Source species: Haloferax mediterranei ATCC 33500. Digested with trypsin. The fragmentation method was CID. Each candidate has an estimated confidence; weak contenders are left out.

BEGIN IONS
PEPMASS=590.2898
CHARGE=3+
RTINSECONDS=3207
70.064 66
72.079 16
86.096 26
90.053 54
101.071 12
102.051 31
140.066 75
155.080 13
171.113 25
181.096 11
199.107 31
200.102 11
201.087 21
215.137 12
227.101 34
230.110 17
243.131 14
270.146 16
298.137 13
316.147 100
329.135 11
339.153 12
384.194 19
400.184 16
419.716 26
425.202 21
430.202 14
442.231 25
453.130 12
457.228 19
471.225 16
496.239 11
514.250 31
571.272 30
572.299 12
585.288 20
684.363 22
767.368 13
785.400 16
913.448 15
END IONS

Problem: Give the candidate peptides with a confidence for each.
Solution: IEQAELTAGAEAAPTPEA, 99%

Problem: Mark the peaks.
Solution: 70.064: immonium P, 86.096: immonium L/I, 101.071: immonium Q, 171.113: internal-PT-CO, 181.096: internal-PT-H2O, 199.107: internal-PT, 200.102: internal-QA, 201.087: y2-H2O, 215.137: a2, 227.101: internal-PE, 243.131: b2, 270.146: internal-APT, 298.137: y3-H2O, 316.147: y3, 425.202: b4-NH3, 442.231: b4, 496.239: y5-H2O, 514.250: y5, 571.272: b5, 585.288: y6, 684.363: b6, 767.368: y8-H2O, 785.400: b7, 913.448: b9

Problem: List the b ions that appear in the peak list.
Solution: b2, b4, b5, b6, b7 and b9.